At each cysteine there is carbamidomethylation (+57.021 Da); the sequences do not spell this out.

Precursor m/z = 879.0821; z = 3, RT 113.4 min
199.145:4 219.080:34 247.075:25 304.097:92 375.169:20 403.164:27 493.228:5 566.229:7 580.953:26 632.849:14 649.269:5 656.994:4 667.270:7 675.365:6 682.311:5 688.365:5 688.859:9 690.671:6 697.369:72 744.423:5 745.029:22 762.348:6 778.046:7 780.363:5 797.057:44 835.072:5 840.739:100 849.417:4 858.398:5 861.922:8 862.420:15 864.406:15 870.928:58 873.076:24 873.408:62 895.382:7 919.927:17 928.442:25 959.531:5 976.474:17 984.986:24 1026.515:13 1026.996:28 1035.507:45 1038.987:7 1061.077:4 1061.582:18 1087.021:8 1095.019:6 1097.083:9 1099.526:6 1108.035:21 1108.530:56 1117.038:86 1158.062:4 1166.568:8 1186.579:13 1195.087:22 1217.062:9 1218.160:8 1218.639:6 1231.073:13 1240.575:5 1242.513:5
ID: DMGVYTLDMTDENYRRTQATVR (almost certain)
Modified residues: none
Mass error: +3.0 ppm
Bonds covered: 11 of 21
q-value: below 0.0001
Protein's organism: Mus musculus
Observed mass: 2634.224 Da
Residues the ladder does not order: M9-D11, N13-V21
Fragment matches: a2 (219.080), b2 (247.075), b3 (304.097), a4 (375.169), b4 (403.164), int(YTLD) (493.228), b5 (566.229), y10 2+ (632.849), b6-H2O (649.269), b6 (667.270), y11-H2O 2+ (688.365), y11-NH3 2+ (688.859), y11 2+ (697.369), b7-H2O (762.348), y19 3+ (778.046), b7 (780.363), y20 3+ (797.057), y21 3+ (840.739), y14-H2O 2+ (861.922), y14-NH3 2+ (862.420), y14 2+ (870.928), precursor-H2O 3+ (873.076), precursor-NH3 3+ (873.408), b8 (895.382), y15-NH3 2+ (919.927), y15 2+ (928.442), y16-NH3 2+ (976.474), y16 2+ (984.986), y17-H2O 2+ (1026.515), y17-NH3 2+ (1026.996), y17 2+ (1035.507), y18-H2O 2+ (1108.035), y18-NH3 2+ (1108.530), y18 2+ (1117.038), y19-NH3 2+ (1158.062), y19 2+ (1166.568), y20-NH3 2+ (1186.579), y20 2+ (1195.087), b21 2+ (1231.073), b11 (1242.513)

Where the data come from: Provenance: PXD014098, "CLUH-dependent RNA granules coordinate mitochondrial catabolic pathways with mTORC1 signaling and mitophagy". Sampled organism(s): Mus musculus. Sample conditions: material: primary hepatocytes; genotype: liver-specific Cluh knockout. Digestion of the proteins employed trypsin. Spectra were acquired by HCD fragmentation; the instrument was Q Exactive.